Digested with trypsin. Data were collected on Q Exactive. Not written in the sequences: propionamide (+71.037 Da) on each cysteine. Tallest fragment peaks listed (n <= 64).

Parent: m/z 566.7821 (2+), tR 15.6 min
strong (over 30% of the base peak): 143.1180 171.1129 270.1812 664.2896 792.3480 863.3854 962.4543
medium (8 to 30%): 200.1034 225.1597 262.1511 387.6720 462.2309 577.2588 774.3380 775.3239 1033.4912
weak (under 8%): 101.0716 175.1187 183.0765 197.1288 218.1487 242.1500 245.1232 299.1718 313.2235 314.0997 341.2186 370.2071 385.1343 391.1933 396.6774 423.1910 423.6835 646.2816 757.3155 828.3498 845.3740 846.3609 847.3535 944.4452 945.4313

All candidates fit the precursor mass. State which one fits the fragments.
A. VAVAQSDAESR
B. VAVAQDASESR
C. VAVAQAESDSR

A = VAVAQSDAESR. A count of matched b and y ions gives 14 for A, 12 for B and 11 for C.

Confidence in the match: 0.99
Assignments:
imm. Q	101.0716
a2	143.1180
b2	171.1129
y1	175.1187
AQ internal	200.1034
AVA internal	242.1500
y2-NH3	245.1232
y2	262.1511
b3	270.1812
VAQ internal	299.1718
a4	313.2235
b4	341.2186
AVAQ internal	370.2071
y7-H2O^2	387.6720
y3	391.1933
y7^2	396.6774
y8-H2O^2	423.1910
y8-NH3^2	423.6835
y4	462.2309
y5	577.2588
y6-H2O	646.2816
y6	664.2896
y7-H2O	774.3380
y7-NH3	775.3239
y7	792.3480
y8-H2O	845.3740
y8-NH3	846.3609
y8	863.3854
y9-H2O	944.4452
y9-NH3	945.4313
y9	962.4543
y10	1033.4912